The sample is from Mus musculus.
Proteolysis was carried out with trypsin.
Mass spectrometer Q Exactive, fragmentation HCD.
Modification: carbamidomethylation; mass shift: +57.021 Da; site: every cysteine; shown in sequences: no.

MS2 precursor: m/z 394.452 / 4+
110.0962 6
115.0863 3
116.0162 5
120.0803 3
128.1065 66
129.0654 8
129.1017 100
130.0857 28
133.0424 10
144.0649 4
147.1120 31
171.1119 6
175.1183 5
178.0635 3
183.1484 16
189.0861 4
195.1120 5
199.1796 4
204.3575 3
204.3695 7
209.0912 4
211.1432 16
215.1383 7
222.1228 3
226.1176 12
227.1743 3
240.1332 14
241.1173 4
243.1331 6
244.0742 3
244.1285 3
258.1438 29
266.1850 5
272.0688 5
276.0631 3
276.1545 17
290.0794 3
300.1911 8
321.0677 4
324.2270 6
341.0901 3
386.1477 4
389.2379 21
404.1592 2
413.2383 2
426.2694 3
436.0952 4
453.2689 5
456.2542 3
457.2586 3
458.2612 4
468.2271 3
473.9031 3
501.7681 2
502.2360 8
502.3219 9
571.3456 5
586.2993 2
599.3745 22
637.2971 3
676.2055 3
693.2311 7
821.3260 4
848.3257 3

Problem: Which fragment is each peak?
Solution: y(1) +K = 147.1120 | y(2) +E = 276.1545 | y(3) +L = 389.2379 | y(4) +L = 502.3219 | y(5) +P = 599.3745 | y(5)²⁺ = 300.1911 | y(8)²⁺ +CDK = 501.7681 | y(11)³⁺ +KEC = 473.9031 | b(3) +[Acetyl]-LKE = 413.2383 | b(6) +CCD = 848.3257 | y(1)-H2O = 129.1017 | y(1)-NH3 = 130.0857 | y(2)-H2O = 258.1438 | y(10)-H2O²⁺ = 637.2971 | b(2)-H2O = 266.1850 | a(1) = 128.1065 | PL-CO internal = 183.1484 | LL-CO internal = 199.1796 | PL internal = 211.1432 | LE-CO internal = 215.1383 | LL internal = 227.1743 | LE internal = 243.1331 | DK internal = 244.1285 | EC-H2O internal = 272.0688 | CD internal = 276.0631 | EC internal = 290.0794 | CC internal = 321.0677 | PLL internal = 324.2270 | CDK internal = 404.1592 | CCD internal = 436.0952 | PLLE internal = 453.2689 | C(cam) immonium = 133.0424

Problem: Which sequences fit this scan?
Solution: [Acetyl]-LKECCDKPLLEK 0.90

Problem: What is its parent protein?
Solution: Albumin (ALB, P02769, Bos taurus), residues 298 to 309.

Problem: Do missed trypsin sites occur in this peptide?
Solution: n = 1; after K2.

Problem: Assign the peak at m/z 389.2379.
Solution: You are looking at y(3) at m/z 389.2379, which corresponds to the last 3 residues (LEK), charge 1+.

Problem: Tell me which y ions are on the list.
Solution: y1, y2, y3, y4, y5, y8 and y11.